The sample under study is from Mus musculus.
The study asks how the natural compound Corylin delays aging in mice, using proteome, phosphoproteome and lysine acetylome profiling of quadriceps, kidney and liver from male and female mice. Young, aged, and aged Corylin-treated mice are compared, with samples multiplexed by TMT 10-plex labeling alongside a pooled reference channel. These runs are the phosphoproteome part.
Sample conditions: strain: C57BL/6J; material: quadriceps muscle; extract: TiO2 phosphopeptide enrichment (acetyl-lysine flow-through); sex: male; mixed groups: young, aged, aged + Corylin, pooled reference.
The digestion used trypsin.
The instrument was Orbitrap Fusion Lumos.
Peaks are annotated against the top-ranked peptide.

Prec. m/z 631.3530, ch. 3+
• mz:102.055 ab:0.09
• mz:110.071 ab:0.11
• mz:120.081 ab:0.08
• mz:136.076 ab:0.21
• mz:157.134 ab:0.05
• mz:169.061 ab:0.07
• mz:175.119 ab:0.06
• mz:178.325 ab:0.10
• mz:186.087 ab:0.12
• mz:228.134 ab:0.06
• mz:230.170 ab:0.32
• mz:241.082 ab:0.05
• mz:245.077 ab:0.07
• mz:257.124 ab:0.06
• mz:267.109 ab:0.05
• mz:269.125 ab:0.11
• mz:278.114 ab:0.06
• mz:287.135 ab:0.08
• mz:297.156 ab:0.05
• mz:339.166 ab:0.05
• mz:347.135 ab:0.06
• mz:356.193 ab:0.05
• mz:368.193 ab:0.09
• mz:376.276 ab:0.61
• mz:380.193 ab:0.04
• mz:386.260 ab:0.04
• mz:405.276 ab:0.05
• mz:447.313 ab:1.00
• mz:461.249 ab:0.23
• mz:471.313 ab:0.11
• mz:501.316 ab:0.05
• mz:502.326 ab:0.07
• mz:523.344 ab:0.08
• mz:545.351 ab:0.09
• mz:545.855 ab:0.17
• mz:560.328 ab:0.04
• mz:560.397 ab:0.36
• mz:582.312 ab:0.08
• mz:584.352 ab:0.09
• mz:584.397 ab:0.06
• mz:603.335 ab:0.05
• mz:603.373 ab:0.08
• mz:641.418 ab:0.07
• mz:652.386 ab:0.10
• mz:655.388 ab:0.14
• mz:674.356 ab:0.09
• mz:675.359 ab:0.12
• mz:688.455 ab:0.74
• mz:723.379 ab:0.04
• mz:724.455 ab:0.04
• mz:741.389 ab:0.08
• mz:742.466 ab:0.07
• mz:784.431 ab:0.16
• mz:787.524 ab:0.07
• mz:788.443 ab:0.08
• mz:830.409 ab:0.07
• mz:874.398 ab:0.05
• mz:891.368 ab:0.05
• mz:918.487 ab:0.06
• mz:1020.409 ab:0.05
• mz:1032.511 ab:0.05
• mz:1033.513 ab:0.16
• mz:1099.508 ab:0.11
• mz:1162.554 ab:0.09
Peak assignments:
376.276	y1+
447.313	y2+
560.397	y3+
688.455	y5+
787.524	y6+
186.087	b2+
287.135	b3+
741.389	b7+
169.061	b2-NH3+
269.125	b3-H2O+
368.193	b4-H2O+
723.379	b7-H2O+
228.134	int. VQ
257.124	int. QQ
278.114	int. YN
356.193	int. VQQ
136.076	Y immonium
230.170	cleaved tag
Possible sequences:
1. GQTVQQVYNSVGALAK(tmt) (prob. 99%)
Modifications: a TMT 6/10/11-plex tag on K16
Error: +0.3 ppm
Intensity explained: 53%
Bonds covered: 8 of 15